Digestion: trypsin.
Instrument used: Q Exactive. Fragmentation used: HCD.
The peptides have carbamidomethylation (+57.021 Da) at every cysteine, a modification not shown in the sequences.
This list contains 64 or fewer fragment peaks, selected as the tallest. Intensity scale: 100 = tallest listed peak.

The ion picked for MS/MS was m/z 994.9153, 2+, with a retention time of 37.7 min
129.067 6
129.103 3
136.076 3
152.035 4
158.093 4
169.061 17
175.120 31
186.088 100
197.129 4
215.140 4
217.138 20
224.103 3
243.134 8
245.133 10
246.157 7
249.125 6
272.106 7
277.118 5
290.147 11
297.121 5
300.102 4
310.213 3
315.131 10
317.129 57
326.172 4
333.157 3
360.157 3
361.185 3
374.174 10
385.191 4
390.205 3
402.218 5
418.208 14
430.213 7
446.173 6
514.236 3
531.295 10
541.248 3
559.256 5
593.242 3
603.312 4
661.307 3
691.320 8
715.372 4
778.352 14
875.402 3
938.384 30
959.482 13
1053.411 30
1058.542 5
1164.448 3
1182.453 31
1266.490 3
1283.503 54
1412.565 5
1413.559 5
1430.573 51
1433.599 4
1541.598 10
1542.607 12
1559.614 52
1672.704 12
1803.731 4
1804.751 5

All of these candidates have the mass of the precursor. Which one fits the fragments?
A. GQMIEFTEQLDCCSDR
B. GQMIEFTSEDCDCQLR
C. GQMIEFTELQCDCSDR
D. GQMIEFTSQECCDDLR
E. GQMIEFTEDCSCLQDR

The answer is E, GQMIEFTEDCSCLQDR. For the b and y ions, the match counts are 13 for A, 12 for B, 13 for C, 11 for D and 18 for E.

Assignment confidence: secure
What each peak is: 158.093 -> a2 | 169.061 -> b2-NH3 | 175.120 -> y1 | 186.088 -> b2 | 215.140 -> internal IE-CO | 217.138 -> internal MI-CO | 243.134 -> internal IE | 245.133 -> internal MI | 249.125 -> internal FT | 277.118 -> internal EF | 290.147 -> y2 | 300.102 -> b3-NH3 | 317.129 -> b3 | 374.174 -> internal MIE | 390.205 -> internal IEF | 402.218 -> a4 | 418.208 -> y3 | 430.213 -> b4 | 531.295 -> y4 | 541.248 -> b5-H2O | 559.256 -> b5 | 691.320 -> y5 | 778.352 -> y6 | 938.384 -> y7 | 1053.411 -> y8 | 1164.448 -> y9-H2O | 1182.453 -> y9 | 1283.503 -> y10 | 1412.565 -> y11-H2O | 1413.559 -> y11-H2O iso1 | 1430.573 -> y11 | 1541.598 -> y12-H2O | 1542.607 -> y12-H2O iso1 | 1559.614 -> y12 | 1672.704 -> y13 | 1803.731 -> y14